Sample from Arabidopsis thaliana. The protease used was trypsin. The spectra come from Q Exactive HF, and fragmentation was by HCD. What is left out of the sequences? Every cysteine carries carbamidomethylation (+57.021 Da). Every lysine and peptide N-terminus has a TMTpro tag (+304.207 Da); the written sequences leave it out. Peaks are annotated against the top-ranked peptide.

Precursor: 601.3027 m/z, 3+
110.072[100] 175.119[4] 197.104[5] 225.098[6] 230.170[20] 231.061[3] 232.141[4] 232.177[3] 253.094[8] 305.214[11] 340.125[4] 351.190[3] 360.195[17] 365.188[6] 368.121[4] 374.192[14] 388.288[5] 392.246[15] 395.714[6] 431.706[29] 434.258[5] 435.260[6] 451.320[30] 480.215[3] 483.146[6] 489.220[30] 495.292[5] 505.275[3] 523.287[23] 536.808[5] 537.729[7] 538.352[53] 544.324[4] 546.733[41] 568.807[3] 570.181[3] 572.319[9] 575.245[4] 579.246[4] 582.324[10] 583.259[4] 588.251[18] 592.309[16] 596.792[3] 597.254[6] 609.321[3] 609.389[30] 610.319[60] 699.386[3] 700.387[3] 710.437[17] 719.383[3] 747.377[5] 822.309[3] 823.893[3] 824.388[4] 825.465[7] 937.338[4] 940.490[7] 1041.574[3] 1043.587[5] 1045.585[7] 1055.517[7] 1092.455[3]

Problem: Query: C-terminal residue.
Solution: K = lysine.

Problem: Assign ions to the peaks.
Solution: {"451.320": "y1", "538.352": "y2", "609.389": "y3", "710.437": "y4", "825.465": "y5", "940.490": "y6", "1055.517": "y7", "596.792": "y8^2", "392.246": "b1", "523.287": "b2", "610.319": "b3", "747.377": "b4", "374.192": "b4^2", "431.706": "b5^2", "489.220": "b6^2", "1092.455": "b7", "546.733": "b7^2", "597.254": "b8^2", "505.275": "b2-18", "592.309": "b3-18", "365.188": "b4-18^2", "480.215": "b6-18^2", "537.729": "b7-18^2", "588.251": "b8-18^2", "495.292": "a2", "582.324": "a3", "719.383": "a4", "197.104": "internal SH-28", "225.098": "internal SH", "231.061": "internal DD", "253.094": "internal HD", "340.125": "internal SHD", "368.121": "internal HDD", "483.146": "internal HDDD", "110.072": "H immonium", "305.214": "tag ion"}

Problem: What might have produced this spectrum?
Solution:
1. SMSHDDDTASK 0.99

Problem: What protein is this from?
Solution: Argininosuccinate lyase, chloroplastic (At5g10920, Q9LEU8), residues 46 to 56 (other genes whose proteins hold it: 2).

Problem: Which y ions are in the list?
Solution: y1, y2, y3, y4, y5, y6, y7 and y8.

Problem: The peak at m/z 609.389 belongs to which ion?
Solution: The ion y3 accounts for m/z 609.389: the last 3 residues (ASK), charge 1+.